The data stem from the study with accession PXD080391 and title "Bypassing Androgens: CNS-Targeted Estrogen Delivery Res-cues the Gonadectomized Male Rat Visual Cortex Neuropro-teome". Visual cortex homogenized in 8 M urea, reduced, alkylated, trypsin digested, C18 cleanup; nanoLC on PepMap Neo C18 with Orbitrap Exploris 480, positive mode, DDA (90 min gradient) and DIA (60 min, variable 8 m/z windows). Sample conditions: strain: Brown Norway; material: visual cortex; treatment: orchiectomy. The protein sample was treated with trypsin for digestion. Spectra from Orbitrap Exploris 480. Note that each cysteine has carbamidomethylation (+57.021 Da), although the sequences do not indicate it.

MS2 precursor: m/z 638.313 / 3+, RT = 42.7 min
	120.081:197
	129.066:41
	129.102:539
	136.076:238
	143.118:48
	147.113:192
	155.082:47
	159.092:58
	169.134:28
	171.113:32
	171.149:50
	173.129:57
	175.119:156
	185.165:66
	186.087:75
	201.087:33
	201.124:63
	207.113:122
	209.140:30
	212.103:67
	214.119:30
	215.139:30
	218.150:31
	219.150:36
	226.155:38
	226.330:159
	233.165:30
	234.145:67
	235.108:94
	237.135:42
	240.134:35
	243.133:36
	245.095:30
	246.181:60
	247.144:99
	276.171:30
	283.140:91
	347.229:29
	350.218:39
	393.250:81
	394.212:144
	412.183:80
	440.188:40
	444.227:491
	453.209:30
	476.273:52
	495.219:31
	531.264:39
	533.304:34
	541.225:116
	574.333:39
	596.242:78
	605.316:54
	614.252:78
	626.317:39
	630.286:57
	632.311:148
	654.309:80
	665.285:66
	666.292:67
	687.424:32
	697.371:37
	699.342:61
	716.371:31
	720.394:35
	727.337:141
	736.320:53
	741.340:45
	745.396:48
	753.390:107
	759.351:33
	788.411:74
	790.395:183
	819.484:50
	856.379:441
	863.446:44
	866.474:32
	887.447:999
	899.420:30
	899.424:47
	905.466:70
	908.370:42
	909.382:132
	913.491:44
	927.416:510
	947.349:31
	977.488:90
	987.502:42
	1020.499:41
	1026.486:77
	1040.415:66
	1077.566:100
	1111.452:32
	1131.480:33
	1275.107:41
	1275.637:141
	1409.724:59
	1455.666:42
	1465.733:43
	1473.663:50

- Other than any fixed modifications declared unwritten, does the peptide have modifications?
  No, nothing to report.

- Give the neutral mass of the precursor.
  Computed: 1911.917 Da. Method: (m/z − 1.00728) × 3.

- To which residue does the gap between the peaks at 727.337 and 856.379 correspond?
  The residue matching the gap of 129.042 is glutamate (E), residue mass 129.043.

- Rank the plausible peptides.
    GSHGTSSLEAVPGQEELSK | confident, 99%

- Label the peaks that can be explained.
  129.102 [y1-H2O], 147.113 [y1], 234.145 [y2], 283.140 [internal PGQ], 347.229 [y3], 412.183 [internal PGQE], 440.188 [b5], 444.227 [y8^2+], 476.273 [y4], 541.225 [internal PGQEE], 596.242 [b7-H2O], 605.316 [y5], 614.252 [b7], 632.311 [precursor-H2O^3+], 654.309 [internal PGQEEL], 699.342 [a8], 727.337 [b8], 790.395 [y7], 856.379 [b9], 887.447 [y8], 899.424 [a10], 927.416 [b10], 1026.486 [b11]

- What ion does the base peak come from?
  Peak at m/z 887.447, assigned y8: the last 8 residues (PGQEELSK), charge 1+.

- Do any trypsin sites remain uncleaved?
  The peptide contains none.

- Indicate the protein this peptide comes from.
  Rab11 family-interacting protein 5 (Rab11fip5, A0A0G2K1W1), residues 389 to 407.